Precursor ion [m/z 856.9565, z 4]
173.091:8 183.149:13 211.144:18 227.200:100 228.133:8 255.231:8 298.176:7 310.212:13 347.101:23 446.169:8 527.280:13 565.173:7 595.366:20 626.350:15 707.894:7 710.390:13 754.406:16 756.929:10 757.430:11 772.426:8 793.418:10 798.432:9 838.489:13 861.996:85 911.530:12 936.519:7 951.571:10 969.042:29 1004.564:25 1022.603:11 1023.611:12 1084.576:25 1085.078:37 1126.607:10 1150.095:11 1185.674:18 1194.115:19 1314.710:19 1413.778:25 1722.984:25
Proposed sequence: ATPLSTQVQLSMC[Carbamidomethyl]ADVPLVVEYAIKDLGHIR
ID confidence: 0.99
Also possible: n/a
Modifications: carbamidomethylation on C13; Monoisotopic mass: 3423.7894 Da; Bonds covered: 17 of 30; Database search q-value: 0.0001; Protein: Proliferating cell nuclear antigen (PCNA, P17917); Protein's organism: Drosophila melanogaster; Observed mass: 3423.797 Da; Order not fixed by the main ion series: A1-T2, P3-V8, Q9-S11, P17-L18, L27-R31
Annotation: 173.091 [b2] | 183.149 [internal PL-CO] | 211.144 [internal PL] | 228.133 [internal QV] | 298.176 [internal PLS] | 310.212 [internal VPL] | 347.101 [internal C[Carbamidomethyl]AD] | 446.169 [internal C[Carbamidomethyl]ADV] | 527.280 [internal PLSTQ] | 595.366 [y5] | 626.350 [internal PLSTQV] | 710.390 [y6] | 756.929 [y13++] | 757.430 [y13++ M+1] | 798.432 [b8] | 838.489 [y7] | 861.996 [y15++] | 911.530 [y16++] | 951.571 [y8] | 969.042 [y17++] | 1004.564 [y18++] | 1022.603 [y9] | 1023.611 [y9 M+1] | 1084.576 [y19++] | 1085.078 [y19++ M+1] | 1126.607 [b11] | 1150.095 [y20++] | 1185.674 [y10] | 1314.710 [y11] | 1413.778 [y12] | 1722.984 [y15]

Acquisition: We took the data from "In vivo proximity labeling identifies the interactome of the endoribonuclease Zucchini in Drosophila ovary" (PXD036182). Species sampled: Drosophila melanogaster. Experimental condition: material: ovary; genotype: transgenic Zucchini-TurboID; treatment: bait: Zucchini-TurboID; extract: streptavidin-enriched biotinylated peptides. Enzyme used for proteolysis: trypsin. Instrument used: Orbitrap Eclipse. Fragmentation used: HCD.